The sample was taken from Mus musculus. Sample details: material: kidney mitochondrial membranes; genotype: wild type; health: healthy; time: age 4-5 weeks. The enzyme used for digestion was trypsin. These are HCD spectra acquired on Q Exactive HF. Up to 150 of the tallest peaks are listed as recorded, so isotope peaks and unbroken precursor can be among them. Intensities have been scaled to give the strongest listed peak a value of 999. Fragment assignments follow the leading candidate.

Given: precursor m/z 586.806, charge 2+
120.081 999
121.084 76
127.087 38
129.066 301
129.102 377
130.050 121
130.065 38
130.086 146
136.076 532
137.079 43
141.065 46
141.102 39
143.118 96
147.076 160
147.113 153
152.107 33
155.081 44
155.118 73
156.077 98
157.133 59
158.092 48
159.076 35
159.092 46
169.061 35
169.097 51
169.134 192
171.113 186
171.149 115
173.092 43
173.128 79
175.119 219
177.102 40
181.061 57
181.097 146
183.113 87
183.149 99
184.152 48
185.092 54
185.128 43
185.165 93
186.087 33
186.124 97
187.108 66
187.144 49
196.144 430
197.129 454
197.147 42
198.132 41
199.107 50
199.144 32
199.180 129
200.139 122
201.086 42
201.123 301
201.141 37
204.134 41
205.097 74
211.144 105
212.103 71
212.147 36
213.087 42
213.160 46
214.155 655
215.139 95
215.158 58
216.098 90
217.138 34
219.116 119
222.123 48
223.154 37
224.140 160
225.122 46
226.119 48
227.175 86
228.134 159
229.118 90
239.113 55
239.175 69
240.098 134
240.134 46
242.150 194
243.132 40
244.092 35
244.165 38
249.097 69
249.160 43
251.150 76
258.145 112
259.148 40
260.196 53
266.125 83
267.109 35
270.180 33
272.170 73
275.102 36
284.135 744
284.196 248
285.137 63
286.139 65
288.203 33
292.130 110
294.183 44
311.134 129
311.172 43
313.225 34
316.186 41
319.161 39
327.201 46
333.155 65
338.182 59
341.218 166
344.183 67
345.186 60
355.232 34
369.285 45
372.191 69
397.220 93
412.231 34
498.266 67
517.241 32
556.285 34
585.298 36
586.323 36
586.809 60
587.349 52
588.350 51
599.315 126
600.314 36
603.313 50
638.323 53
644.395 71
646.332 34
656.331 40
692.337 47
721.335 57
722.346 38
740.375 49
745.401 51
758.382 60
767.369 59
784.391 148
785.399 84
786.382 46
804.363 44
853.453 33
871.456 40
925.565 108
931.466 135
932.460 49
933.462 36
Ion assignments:
120.081: immonium F
121.084: immonium F isotope
129.066: y1-H2O
130.050: y1-NH3
147.076: y1
214.155: a2
215.158: a2 isotope
224.140: b2-H2O
225.122: b2-NH3
242.150: b2
266.125: y2-H2O
267.109: y2-NH3
284.135: y2
285.137: y2 isotope
316.186: int TTI
333.155: int FGQ
372.191: b3-NH3
397.220: y3
498.266: y4
556.285: b5-H2O
586.809: precursor 2+
599.315: y5
600.314: y5 isotope
758.382: b7-H2O
767.369: y7-NH3
784.391: y7
785.399: y7 isotope
931.466: y8
Rank 1: QIFGQTTIHQ (prob. 0.99)
Mods: none | From protein: Electrogenic aspartate/glutamate antiporter SLC25A13, mitochondrial (Slc25a13, Q9QXX4) | Location: 114-123 | Protein's organism: Mus musculus | Residues whose order the peaks leave open: Q1-I2, G4-Q5